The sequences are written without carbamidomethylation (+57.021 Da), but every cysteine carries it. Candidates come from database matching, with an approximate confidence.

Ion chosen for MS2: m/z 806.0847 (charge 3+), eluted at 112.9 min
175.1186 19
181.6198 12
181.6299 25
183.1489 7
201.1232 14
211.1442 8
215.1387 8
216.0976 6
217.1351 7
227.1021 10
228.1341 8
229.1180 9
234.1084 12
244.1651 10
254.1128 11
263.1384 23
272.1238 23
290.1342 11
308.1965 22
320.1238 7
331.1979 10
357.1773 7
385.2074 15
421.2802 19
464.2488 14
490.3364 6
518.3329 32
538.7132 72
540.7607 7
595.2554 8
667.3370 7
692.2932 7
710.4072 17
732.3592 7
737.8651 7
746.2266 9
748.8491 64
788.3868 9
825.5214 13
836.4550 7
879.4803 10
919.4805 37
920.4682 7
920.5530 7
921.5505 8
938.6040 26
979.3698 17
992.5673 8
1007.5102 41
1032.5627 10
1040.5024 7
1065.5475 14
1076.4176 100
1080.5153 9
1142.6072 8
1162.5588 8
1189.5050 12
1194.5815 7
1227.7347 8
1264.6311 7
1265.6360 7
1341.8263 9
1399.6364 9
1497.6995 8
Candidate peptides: {"TSTLPPLPLPPLLPGDDDMDSPK": "very high, 99%"}
Elemental formula: C108H174N24O36S
Monoisotopic mass: 2415.2243 Da
Mass error: +3.3 ppm
Share of listed intensity explained: 55%
Bonds covered: 11 of 22
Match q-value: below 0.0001
Precursor neutral mass: 2415.232 Da
Stretches of unproven order: T1-T3, P5-L7, P8-L9, P11-L12, G15-D17, D18-D20, P22-K23
Matched peaks:
int LP-CO: 183.1489
int LP: 211.1442
int TL: 215.1387
y2: 244.1651
b3-H2O: 272.1238
b3: 290.1342
int LPP: 308.1965
y3: 331.1979
b4-H2O: 385.2074
int LPPL: 421.2802
int PPLPL: 518.3329
y10^2: 538.7132
y11^2: 595.2554
y6: 692.2932
b7: 710.4072
y14^2: 748.8491
b9: 920.5530
b9+i: 921.5505
y9: 979.3698
y19^2: 1007.5102
y10: 1076.4176
y11: 1189.5050
b12: 1227.7347
y13: 1399.6364
Probable co-eluting peptide: QLTEM[Oxidation]LPSILNQLGADSLTSLR (3+, m/z 806.10): y1 175.1186, b6 732.3592, y9 919.4805, y10 1032.5627, b10 1142.6072

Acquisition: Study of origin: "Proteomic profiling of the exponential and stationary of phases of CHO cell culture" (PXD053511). The sample originates from Cricetulus griseus. Sample details: strain: CHO-K1GS (non-antibody producing); material: cell pellet; medium: CD FortiCHO with 4 mM L-glutamine; treatment: cycloheximide before harvest; dose: 100 µg/ml for 5 min; time: 96 h (exponential phase). The sample was digested using trypsin. Spectra were recorded on Orbitrap Eclipse using HCD fragmentation.